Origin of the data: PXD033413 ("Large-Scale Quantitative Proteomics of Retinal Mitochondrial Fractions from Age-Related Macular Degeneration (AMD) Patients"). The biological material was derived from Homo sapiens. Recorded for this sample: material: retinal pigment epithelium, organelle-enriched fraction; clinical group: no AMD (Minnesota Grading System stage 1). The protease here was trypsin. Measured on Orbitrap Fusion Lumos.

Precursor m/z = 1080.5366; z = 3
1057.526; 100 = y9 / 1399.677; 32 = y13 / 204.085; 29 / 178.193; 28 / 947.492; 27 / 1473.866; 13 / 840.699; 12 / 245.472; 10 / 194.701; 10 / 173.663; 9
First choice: IDNTVEITPTSNGQVGTLGDAVPTEQLQGER - weak, 60%; or something else - weak, 40%